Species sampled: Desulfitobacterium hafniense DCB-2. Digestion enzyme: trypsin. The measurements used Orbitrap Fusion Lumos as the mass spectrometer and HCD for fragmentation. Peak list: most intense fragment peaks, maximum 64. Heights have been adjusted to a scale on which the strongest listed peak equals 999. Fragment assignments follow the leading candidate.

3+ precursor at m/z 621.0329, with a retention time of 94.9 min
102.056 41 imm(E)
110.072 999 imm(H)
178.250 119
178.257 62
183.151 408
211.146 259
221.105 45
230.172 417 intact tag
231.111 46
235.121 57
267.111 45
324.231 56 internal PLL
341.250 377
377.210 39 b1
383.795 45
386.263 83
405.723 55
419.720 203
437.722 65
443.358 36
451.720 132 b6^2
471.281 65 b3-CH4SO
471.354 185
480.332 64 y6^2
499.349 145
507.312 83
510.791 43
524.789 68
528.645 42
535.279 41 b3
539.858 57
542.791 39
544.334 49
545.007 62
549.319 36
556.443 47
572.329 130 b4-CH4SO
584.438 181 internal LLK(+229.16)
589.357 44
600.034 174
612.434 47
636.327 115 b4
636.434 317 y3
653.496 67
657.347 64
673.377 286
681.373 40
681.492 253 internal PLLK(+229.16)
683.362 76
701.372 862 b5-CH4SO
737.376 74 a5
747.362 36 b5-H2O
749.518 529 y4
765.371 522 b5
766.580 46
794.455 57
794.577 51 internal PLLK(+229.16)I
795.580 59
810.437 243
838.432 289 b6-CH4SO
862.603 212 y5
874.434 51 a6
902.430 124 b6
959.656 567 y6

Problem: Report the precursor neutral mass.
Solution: The value is 1860.077 Da, the product of (m/z − 1.00728) and 3.

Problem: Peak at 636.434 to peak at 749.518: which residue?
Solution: Observed 113.084, residue mass 113.084, matched to leucine or isoleucine (L/I).

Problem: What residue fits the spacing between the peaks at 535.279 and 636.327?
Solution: The difference is 101.048, which corresponds to threonine (T), residue mass 101.048.

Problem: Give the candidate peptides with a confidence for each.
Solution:
1. (+229.16)-M(+15.99)GTTEHPLLK(+229.16)IF - 99%

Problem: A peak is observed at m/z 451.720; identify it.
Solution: The annotation at m/z 451.720 is b6^2, which stands for the first 6 residues (MGTTEH), charge 2+.

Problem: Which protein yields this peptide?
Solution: [methyl-Co(III) glycine betaine-specific corrinoid protein]--tetrahydrofolate methyltransferase (mtgA, Q24SP6), residues 295 to 306.

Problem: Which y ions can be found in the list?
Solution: y3, y4, y5 and y6.

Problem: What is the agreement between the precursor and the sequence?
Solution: The mass error is +9.9 ppm, as the calculated m/z is 621.0268.